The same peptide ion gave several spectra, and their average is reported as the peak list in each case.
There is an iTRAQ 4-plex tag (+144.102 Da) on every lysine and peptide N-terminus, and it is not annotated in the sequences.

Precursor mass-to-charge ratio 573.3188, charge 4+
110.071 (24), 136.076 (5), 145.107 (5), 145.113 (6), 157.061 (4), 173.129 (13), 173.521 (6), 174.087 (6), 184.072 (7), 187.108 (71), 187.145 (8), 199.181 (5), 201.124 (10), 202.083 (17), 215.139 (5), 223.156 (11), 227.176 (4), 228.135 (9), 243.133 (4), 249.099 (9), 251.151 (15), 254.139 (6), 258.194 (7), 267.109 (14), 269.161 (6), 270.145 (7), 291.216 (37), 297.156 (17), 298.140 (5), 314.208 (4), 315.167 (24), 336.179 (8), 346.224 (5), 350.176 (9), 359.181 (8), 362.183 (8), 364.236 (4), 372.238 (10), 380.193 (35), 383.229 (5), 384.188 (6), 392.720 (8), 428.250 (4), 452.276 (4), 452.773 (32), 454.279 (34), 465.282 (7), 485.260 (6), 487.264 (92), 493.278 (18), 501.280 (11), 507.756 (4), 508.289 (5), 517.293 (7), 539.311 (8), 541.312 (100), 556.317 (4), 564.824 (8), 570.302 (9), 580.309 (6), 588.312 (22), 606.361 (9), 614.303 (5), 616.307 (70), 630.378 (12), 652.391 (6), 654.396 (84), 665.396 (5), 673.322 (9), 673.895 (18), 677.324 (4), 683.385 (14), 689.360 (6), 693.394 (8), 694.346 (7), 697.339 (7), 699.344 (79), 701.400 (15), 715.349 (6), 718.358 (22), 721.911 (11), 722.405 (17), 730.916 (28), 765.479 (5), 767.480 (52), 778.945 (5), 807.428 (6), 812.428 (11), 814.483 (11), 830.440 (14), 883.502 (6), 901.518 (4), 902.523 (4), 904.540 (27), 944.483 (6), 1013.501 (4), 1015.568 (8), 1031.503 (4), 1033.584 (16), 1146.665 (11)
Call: LNDETLNSILEHLISYK
Probability correct: 0.99
Alternatives: -
Mods: only the fixed ones
Molecular formula: C97[13C]6H168N24[15N]2O32
Calculated mass: 2289.2460 Da
Intensity explained: 74%
Stretches of unproven order: T5-L6
Identified fragments: 110.071 -> imm H, 136.076 -> imm Y, 145.107 -> whole tag, 173.129 -> internal-SI-CO, 174.087 -> internal-NS-CO, 184.072 -> internal-NS-H2O, 187.145 -> internal-TL-CO, 199.181 -> internal-IL-CO, 201.124 -> internal-SI, 202.083 -> internal-NS, 215.139 -> internal-TL, 223.156 -> internal-HL-CO, 227.176 -> internal-IL, 228.135 -> internal-LN, 243.133 -> internal-LE, 249.099 -> internal-EH-H2O, 251.151 -> internal-HL, 258.194 -> b1+, 267.109 -> internal-EH, 291.216 -> y1+, 297.156 -> internal-LNS-H2O, 314.208 -> internal-SIL, 315.167 -> internal-LNS, 362.183 -> internal-LEH-H2O, 364.236 -> internal-HLI, 372.238 -> b2+, 380.193 -> internal-LEH, 428.250 -> internal-LNSI, 452.773 -> y6++, 454.279 -> y2+, 487.264 -> b3+, 493.278 -> internal-ILEH, 508.289 -> y7-H2O++, 517.293 -> y7++, 541.312 -> y3+, 588.312 -> a4+, 616.307 -> b4+, 630.378 -> y9++, 654.396 -> y4+, 673.895 -> y10++, 699.344 -> b5-H2O+, 721.911 -> y11-H2O++, 722.405 -> y11-NH3++, 730.916 -> y11++, 767.480 -> y5+, 778.945 -> y12-NH3++, 812.428 -> b6-H2O+, 830.440 -> b6+, 904.540 -> y6+, 944.483 -> b7+, 1013.501 -> b8-H2O+, 1015.568 -> y7-H2O+, 1033.584 -> y7+, 1146.665 -> y8+

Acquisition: Source organism: Plasmodium falciparum. Fragment ions were generated by HCD.